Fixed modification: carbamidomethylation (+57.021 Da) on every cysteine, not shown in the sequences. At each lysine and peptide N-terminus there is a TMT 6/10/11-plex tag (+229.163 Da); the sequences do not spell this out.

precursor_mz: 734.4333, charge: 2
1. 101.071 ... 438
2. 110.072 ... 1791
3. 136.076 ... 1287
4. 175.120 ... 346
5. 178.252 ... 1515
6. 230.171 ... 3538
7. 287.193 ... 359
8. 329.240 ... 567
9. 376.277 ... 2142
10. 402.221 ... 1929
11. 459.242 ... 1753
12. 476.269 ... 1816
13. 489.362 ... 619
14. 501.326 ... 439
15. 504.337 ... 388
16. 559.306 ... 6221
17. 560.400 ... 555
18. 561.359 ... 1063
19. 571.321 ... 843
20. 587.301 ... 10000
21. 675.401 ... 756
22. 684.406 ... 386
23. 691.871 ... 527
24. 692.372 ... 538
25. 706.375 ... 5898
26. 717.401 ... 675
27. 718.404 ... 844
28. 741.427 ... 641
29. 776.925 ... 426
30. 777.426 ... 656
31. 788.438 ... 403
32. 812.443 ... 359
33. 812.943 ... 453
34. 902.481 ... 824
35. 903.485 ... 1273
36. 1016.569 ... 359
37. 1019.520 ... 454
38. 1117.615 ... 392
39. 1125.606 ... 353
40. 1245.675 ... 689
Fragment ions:
ion	m/z
y1 +R	175.120
y9	1125.606
immonium H	110.072
cleaved tag	230.171
Match: IIEHPDVFLR
Probability: 60%
Not ruled out: DHRISRLWR, probability 5%; anything else, probability 35%
Precursor neutral mass: 1466.852 Da
Further peaks fit a co-eluting peptide: VTASEAGGITQHIGAYQVEINGQK, 4+, precursor 733.15. Ions: y1 376.277, b3 501.326, y2 504.337, y3 561.359, y4 675.401, b5 717.401, b6 788.438, b8 902.481

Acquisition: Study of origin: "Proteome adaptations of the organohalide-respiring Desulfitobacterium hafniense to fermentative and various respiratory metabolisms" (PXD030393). The biological source of the sample is Desulfitobacterium hafniense DCB-2. Sample conditions: strain: DCB-2; material: cells; extract: OFF-Gel peptide fraction; fraction: 05. The enzyme used for digestion was trypsin. The measurements used Orbitrap Fusion Lumos as the mass spectrometer and HCD for fragmentation.